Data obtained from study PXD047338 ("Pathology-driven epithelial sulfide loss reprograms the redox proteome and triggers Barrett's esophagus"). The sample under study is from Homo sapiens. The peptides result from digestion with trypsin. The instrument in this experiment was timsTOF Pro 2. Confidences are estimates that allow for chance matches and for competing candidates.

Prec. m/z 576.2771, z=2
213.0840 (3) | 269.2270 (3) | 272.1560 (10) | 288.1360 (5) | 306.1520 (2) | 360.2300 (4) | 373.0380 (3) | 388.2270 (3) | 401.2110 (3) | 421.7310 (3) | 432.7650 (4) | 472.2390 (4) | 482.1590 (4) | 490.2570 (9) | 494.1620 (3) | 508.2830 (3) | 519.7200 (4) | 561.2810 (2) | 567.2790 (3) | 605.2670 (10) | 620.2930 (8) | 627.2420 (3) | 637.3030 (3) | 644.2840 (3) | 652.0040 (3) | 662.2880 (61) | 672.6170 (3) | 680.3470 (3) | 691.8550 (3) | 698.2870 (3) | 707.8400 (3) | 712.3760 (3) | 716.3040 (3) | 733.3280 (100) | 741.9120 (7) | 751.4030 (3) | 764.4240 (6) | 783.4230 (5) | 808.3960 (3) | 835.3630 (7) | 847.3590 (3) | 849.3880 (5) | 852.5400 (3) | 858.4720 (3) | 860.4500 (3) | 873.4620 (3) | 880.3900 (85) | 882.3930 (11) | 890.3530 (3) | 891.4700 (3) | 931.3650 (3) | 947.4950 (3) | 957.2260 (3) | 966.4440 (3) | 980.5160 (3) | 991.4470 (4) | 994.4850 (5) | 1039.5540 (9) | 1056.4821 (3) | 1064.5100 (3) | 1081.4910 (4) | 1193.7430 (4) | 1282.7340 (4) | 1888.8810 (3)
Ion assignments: 272.16: b3+ | 401.21: b4-H2O+ | 472.24: y3-H2O+ | 490.26: b5+ | 567.28: precursor-H2O++ | 605.27: y4+ | 644.28: y5-H2O+ | 662.29: y5+ | 716.30: y6-NH3+ | 733.33: y6+ | 880.39: y7+ | 1064.51: y9+
Peptide call: SALFAGN(+0.98)EWR (prob. 0.95)
Molecular formula: C52H74N14O16
Monoisotopic mass: 1150.5407 Da
Mass error: -0.9 ppm
Intensity explained: 60%
Backbone bonds with an ion: 5 of 9
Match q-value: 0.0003
Source protein: Tripartite motif-containing protein 29 (TRIM29, Q14134)